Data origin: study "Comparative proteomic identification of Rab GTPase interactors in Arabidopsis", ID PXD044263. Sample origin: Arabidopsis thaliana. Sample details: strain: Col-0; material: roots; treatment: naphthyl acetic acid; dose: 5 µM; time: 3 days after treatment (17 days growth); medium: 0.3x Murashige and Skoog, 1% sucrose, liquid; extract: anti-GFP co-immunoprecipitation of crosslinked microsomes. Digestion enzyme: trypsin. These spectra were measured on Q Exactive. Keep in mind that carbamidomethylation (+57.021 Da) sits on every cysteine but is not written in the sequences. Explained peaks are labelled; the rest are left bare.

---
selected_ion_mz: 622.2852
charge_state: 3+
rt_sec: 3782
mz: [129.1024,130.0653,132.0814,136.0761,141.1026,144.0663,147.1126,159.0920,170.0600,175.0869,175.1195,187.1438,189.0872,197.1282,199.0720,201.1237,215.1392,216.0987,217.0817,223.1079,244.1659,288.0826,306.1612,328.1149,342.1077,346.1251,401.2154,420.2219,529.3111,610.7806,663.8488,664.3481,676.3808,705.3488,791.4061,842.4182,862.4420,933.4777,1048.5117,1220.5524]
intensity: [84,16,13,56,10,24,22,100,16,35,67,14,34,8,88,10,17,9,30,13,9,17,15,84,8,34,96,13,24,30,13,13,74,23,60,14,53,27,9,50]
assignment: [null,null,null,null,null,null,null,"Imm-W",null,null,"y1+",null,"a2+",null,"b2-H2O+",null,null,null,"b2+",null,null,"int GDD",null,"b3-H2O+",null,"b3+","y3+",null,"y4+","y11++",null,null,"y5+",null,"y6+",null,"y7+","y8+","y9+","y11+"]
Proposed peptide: DTELWGDDAADFKPER, probability 99%
Mods: none; Precursor error: +3.3 ppm; Matched intensity: 66%; Bond coverage: 11 of 15; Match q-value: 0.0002; Precursor neutral mass: 1863.834 Da